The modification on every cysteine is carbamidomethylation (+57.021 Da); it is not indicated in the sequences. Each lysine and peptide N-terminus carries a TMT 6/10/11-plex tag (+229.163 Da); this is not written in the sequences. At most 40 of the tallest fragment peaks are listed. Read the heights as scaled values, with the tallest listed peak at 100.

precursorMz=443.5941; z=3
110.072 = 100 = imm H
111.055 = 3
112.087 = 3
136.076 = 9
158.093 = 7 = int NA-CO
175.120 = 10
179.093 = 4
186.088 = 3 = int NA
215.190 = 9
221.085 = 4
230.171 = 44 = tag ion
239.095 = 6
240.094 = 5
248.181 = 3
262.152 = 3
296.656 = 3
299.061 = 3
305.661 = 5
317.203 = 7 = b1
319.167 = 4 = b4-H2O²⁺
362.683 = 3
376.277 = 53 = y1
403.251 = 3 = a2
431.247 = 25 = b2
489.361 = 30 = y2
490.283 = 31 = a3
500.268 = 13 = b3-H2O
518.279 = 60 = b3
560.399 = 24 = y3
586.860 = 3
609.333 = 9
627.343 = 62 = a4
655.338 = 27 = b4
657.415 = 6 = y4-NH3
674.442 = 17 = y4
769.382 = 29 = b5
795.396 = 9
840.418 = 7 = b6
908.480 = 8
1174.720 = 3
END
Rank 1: SNSHNALK
Confidence in the match: very high, 99%
PTMs: only the fixed ones; Calculated mass: 1327.7614 Da; Mass error: -0.7 ppm; Backbone bonds with an ion: 7 of 7; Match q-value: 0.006; Taxon: Homo sapiens; Neutral mass: 1327.760 Da; Specificity: one end was not made by the enzyme; Residues whose order the peaks leave open: none

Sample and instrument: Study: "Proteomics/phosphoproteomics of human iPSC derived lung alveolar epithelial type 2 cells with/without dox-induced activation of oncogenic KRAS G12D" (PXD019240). The sample comes from Homo sapiens. Conditions of this sample: strain: iPSC line with NKX2-1 GFP and SFTPC tdTomato reporters; material: iPSC-derived alveolar epithelial type 2 cells; genotype: doxycycline-inducible KRAS G12D in AAVS1; extract: whole proteome; tmt mix: doxycycline vs vehicle. Enzyme: trypsin. MS used: Q Exactive HF-X. Fragments with a clear isotope pattern were recalculated as singly charged ions.